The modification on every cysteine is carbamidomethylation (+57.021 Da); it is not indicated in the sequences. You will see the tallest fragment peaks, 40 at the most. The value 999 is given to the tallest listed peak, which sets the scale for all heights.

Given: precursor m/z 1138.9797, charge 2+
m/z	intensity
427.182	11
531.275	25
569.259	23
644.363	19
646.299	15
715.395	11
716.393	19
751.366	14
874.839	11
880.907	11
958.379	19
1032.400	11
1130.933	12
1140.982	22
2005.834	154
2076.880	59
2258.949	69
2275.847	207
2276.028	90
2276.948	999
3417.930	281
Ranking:
1. EAAPAEEEMDECEAALASEPK (good, 90%)
PTMs: only the fixed ones
Chemical formula: C92H145N23O40S2
Calculated monoisotopic mass: 2275.9461 Da
Error: -0.5 ppm
Matched intensity: 63%
Bonds covered: 7 of 20
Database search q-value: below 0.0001
Neutral mass: 2275.945 Da
Stretches of unproven order: E1-A2, P4-E6, E7-M9, D10-A14, A17-K21
Peak assignments:
mz,ion
531.28,y5
644.36,y6 +L
715.40,y7 +A
2005.83,y18
2076.88,y19 +A
569.26,b6
958.38,b9 +EEM
2276.95,precursor

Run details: The digestion used trypsin. Which instrument? timsTOF Pro.